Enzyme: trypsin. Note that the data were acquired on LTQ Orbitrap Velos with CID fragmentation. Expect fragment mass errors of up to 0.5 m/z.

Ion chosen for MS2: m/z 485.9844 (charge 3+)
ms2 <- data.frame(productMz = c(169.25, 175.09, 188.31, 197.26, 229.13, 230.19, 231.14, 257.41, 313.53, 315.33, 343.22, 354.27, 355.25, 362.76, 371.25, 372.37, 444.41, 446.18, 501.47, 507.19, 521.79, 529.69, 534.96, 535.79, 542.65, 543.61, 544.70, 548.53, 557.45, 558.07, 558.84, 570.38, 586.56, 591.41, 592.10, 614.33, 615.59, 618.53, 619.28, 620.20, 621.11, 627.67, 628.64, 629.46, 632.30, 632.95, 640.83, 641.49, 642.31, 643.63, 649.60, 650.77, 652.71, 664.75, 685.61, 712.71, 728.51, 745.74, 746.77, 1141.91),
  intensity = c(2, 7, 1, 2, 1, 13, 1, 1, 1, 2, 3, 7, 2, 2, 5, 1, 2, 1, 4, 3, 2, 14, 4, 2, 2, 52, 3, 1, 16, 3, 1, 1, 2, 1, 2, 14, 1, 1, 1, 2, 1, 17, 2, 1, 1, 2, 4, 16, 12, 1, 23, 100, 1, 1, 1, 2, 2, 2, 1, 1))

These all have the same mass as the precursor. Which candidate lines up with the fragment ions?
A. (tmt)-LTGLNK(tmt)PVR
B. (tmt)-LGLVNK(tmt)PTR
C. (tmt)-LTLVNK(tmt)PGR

Answer: A ((tmt)-LTGLNK(tmt)PVR). Number of matched b and y ions: 12 for A, 5 for B and 6 for C.

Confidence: 99%
Marked peaks: 175.09 y1, 343.22 b1, 354.27 y3-17, 355.25 y3-17 isotope, 371.25 y3, 372.37 y3 isotope, 444.41 b2, 501.47 b3, 507.19 y7^2, 543.61 b6^2, 557.45 y8^2, 592.10 b7^2, 614.33 b4, 641.49 b8^2